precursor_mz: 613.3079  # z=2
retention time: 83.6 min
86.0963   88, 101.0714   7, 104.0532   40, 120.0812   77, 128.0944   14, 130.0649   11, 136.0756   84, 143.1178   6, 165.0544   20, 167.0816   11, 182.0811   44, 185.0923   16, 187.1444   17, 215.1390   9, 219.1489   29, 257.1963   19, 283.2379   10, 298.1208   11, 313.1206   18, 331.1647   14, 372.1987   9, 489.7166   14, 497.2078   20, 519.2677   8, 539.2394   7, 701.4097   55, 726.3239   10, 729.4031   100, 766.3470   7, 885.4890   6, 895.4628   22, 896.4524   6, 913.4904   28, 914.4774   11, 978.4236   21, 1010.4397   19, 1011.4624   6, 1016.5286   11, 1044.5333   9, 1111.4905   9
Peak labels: {"y1": 182.0811, "y2": 313.1206, "y4": 497.2078, "b3": 372.1987, "b4": 519.2677, "b6": 729.4031, "b8": 913.4904, "b9": 1044.5333, "a6": 701.4097, "a8": 885.4890, "a9": 1016.5286, "int PS-18": 167.0816, "int PS": 185.0923, "imm L/I": 86.0963, "imm Q": 101.0714, "imm M": 104.0532, "imm F": 120.0812, "imm Y": 136.0756}
Sequence: SQRFPLPSMY
Conf.: 99%
PTMs: none; Elemental formula: C56H84N14O15S; Monoisotopic mass: 1224.5961 Da; Mass error: +4.2 ppm; Intensity explained: 68%; Bonds covered: 5 of 9; Protein: TBC1 domain family member 7 (TBC1D7, Q9P0N9); Position in protein: 46-55; Taxon: Homo sapiens; Measured neutral mass: 1224.601 Da

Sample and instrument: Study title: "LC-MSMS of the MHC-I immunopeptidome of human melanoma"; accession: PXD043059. In terms of species, the sample is from Homo sapiens. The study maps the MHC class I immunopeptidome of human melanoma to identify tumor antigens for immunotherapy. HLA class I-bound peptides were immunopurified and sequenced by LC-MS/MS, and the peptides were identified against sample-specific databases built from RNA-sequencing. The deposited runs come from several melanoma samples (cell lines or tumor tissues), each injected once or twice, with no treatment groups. Experimental condition: extract: MHC class I immunoprecipitated peptides. Digestion protocol: none (no protease). Data were collected on orbitrap.